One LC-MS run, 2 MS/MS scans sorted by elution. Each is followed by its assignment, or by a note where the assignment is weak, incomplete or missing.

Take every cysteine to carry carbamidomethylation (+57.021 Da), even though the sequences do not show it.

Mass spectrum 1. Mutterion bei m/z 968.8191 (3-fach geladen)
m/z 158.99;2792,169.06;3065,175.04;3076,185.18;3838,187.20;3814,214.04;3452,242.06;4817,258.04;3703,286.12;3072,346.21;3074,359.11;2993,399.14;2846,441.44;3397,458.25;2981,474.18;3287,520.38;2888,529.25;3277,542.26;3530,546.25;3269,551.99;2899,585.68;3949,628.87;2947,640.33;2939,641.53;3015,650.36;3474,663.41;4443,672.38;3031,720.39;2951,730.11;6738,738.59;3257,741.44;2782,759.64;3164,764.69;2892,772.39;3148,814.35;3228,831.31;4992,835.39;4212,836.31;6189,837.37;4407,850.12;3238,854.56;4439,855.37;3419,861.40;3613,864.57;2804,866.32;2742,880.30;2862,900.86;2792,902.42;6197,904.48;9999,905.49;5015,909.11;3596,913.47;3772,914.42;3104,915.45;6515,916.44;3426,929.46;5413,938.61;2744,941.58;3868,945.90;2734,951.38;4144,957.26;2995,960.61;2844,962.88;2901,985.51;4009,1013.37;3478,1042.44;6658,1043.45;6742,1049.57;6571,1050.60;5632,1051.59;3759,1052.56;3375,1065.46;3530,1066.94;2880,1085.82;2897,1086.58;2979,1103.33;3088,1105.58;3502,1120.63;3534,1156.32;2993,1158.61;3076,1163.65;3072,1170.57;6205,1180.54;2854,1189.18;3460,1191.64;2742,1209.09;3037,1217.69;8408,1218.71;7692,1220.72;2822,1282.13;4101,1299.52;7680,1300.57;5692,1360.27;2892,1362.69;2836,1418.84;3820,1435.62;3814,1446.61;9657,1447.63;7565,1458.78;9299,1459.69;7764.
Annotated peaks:
346.21  y_3+
546.25  y_5+
902.42  y_9+
1049.57  y_10+
1120.63  y_11+
1217.69  y_12+
1458.78  y_15+
730.11  y_15++
929.46  b_8+
1042.44  b_9+
1170.57  b_10+
1299.52  b_11+
650.36  b_11++
1446.61  b_12+
772.39  b_13++
1180.54  b_22++
187.20  a_2+
962.88  p-H2O+++
1218.71  y_12+ isotope
1300.57  b_11+ isotope
1447.63  b_12+ isotope
1459.69  y_15+ isotope
Rank 1: TLEEGHDFIQEFPGSPAFAALTSIAQK (almost certain)
Protein match: Cytosolic Fe-S cluster assembly factor NUBP2 (NUBP2, Q9Y5Y2)

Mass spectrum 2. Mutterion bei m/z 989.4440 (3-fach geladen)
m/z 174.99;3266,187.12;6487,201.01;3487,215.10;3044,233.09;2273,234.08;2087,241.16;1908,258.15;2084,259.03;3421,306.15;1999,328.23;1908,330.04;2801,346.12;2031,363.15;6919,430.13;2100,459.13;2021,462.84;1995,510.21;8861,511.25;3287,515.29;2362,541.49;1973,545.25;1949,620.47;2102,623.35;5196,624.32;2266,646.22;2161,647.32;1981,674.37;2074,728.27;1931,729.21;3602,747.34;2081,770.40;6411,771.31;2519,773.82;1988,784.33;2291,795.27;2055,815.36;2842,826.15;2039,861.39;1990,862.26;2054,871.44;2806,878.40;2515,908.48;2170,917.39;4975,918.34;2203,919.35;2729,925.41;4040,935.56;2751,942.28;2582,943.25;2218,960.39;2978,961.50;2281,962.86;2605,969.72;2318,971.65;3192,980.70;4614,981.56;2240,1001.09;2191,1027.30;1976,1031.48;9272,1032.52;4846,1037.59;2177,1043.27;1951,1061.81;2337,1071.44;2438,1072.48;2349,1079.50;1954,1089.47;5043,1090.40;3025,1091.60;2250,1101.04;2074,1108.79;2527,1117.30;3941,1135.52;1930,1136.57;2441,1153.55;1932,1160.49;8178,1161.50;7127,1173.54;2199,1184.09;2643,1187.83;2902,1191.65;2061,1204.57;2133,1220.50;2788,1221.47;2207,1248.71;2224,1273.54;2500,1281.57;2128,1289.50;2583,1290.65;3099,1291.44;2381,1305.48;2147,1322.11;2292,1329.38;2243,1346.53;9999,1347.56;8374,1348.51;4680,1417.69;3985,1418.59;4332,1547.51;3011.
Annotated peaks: no ion series assigned
Rank 1: unidentified

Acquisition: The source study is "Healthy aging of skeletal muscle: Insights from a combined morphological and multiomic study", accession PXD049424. The origin of the sample is Homo sapiens. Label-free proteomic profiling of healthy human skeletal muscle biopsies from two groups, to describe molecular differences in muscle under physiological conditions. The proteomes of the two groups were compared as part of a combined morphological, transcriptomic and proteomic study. Sample conditions: material: skeletal muscle biopsy; clinical group: healthy (no neuromuscular disorder); extract: whole tissue protein lysate, tryptic digest. The digestion used trypsin. The spectra come from Orbitrap Fusion Lumos, and fragmentation was by HCD. Fragment masses are of low resolution, good to about 0.5 m/z.